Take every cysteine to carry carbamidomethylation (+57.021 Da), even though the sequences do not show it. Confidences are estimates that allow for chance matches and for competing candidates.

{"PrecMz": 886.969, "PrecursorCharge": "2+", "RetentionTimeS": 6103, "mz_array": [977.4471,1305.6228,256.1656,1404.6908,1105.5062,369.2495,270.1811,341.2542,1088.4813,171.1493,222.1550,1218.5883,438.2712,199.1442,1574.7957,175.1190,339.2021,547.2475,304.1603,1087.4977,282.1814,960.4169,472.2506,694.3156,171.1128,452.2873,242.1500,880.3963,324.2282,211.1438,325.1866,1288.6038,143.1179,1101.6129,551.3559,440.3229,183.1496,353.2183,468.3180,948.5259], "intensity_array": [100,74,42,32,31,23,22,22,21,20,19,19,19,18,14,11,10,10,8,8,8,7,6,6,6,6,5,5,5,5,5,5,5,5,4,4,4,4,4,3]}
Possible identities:
#1 VVGLVSIQPWFGGEER: firm, 99%
Elemental formula: C82H125N21O23; Intensity explained: 85%; Protein match: Gibberellin receptor GID1L3 (KK1_036308, A0A151RI67); Protein's organism: Cajanus cajan; Measured neutral mass: 1771.923 Da
Annotation: 143.1179 [internal-GL-CO] | 171.1128 [internal-GL] | 171.1493 [a2] | 175.1190 [y1] | 199.1442 [b2] | 242.1500 [internal-IQ] | 256.1656 [b3] | 270.1811 [internal-VGL] | 304.1603 [y2] | 339.2021 [internal-IQP] | 341.2542 [a4] | 369.2495 [b4] | 440.3229 [a5] | 468.3180 [b5] | 547.2475 [y5] | 694.3156 [y6] | 880.3963 [y7] | 960.4169 [y8-NH3] | 977.4471 [y8] | 1087.4977 [y9-H2O] | 1088.4813 [y9-NH3] | 1105.5062 [y9] | 1218.5883 [y10] | 1288.6038 [y11-NH3] | 1305.6228 [y11] | 1404.6908 [y12] | 1574.7957 [y14]

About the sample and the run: Organism of origin: Cajanus cajan. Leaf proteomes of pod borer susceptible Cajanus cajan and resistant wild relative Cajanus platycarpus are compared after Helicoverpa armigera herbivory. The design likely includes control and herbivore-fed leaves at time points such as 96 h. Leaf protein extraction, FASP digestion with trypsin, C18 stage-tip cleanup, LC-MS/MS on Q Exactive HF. Experimental condition: material: leaf. Digestion enzyme: trypsin. Which instrument? Q Exactive HF.